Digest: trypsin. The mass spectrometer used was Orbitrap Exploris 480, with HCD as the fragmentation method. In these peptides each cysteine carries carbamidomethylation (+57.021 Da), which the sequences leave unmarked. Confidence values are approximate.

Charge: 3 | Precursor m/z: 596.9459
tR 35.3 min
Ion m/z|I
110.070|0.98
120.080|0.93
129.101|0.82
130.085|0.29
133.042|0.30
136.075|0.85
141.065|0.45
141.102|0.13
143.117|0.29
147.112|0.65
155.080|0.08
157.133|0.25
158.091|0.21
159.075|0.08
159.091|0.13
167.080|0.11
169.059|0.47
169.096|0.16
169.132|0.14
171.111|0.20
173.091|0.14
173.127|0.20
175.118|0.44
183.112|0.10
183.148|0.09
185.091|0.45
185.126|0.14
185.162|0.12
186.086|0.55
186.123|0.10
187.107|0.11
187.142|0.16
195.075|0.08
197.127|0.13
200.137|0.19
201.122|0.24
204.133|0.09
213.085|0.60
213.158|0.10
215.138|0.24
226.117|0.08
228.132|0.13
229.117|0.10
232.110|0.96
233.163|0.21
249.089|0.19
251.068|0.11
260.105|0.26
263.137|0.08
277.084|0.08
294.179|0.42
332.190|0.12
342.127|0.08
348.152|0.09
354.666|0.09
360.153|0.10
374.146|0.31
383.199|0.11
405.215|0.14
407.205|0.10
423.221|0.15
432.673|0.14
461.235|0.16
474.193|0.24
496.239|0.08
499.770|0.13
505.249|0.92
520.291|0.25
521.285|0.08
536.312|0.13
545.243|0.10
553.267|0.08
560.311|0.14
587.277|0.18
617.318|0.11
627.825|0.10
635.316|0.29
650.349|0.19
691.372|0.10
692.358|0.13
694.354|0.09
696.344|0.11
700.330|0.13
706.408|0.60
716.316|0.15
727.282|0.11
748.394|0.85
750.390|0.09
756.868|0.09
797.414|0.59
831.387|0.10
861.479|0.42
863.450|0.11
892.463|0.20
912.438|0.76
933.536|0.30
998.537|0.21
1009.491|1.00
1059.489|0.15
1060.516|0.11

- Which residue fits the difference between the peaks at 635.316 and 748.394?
  A difference of 113.078 is observed; it matches leucine or isoleucine (L/I), residue mass 113.084.

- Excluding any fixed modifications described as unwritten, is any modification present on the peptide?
  Yes, specifically oxidation on M1.

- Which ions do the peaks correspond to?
  175.118: y1
407.205: y3
520.291: y4
635.316: y5
748.394: y6
861.479: y7
998.537: y8
499.770: y8²⁺
627.825: y11²⁺
692.358: y12²⁺
756.868: y13²⁺
277.084: b2
158.091: y1-NH3
617.318: y5-H2O
213.085: b2-CH4SO
342.127: b3-CH4SO
727.282: b7-CH4SO
249.089: a2
110.070: immonium H

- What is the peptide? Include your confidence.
  M[+15.9949]EEEGAQHIIDLTMR
Estimated probability: 0.99
Close rivals: none found
Further peaks fit a co-eluting peptide: ANPDFNIEFK (2+), giving y1 147.112, b2 186.086, y2 294.179, y3 423.221, y5 650.349, y6 797.414, y7 912.438, y8 1009.491